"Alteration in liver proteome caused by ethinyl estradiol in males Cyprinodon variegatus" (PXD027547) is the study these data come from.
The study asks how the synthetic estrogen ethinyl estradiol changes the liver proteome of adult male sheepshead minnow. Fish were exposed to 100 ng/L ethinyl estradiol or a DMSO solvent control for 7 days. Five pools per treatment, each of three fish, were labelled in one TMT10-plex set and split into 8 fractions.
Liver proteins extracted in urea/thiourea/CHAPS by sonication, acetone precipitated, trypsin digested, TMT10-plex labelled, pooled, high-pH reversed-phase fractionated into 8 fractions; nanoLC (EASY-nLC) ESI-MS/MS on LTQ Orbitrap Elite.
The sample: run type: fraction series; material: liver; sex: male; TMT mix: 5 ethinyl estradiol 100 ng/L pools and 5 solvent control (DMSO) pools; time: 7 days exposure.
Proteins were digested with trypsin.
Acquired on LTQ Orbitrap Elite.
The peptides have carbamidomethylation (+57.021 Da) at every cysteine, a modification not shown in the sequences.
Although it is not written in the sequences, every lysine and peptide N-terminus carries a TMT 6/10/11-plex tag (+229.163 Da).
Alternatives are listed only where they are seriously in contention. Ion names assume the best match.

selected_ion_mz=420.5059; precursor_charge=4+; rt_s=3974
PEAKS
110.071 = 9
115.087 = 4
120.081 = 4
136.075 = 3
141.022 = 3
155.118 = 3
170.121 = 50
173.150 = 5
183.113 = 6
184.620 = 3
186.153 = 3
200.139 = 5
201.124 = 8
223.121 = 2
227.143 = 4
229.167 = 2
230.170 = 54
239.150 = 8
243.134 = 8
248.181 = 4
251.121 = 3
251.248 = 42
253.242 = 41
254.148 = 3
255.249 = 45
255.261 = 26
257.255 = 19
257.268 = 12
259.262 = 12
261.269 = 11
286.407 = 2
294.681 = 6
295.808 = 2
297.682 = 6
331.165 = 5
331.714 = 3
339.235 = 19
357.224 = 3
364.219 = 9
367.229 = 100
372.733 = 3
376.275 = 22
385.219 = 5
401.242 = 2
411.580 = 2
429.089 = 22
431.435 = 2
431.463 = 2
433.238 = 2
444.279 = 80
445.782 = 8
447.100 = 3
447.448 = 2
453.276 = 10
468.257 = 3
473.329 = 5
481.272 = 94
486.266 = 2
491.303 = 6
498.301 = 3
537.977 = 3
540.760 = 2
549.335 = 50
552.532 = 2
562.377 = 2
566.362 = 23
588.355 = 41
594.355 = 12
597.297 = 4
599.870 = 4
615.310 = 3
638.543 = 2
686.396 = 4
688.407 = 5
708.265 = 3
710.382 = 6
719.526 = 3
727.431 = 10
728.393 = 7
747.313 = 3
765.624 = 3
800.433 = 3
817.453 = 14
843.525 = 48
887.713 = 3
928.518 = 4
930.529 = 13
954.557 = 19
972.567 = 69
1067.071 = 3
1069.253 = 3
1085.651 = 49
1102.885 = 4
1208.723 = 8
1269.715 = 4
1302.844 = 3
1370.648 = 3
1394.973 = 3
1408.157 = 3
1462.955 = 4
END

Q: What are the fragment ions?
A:
376.275: y1 +K
491.303: y2 +D
588.355: y3 +P
294.681: y3(2+)
372.733: y4(2+) +R
843.525: y5 +V
972.567: y6 +E
1085.651: y7 +I
599.870: y8(2+) +L
367.229: b1 +H
481.272: b2 +N
594.355: b3 +L
297.682: b3(2+)
727.431: y4-NH3
364.219: y4-NH3(2+)
954.557: y6-H2O
339.235: a1
453.276: a2
566.362: a3
243.134: int IE
385.219: int EVR
468.257: int VRPD
498.301: int IEVR
110.071: immonium H
230.170: intact tag

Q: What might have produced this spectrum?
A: HNLIEVRPDK (0.99)

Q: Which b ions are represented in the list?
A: b1, b2 and b3.

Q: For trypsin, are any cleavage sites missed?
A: No missed sites.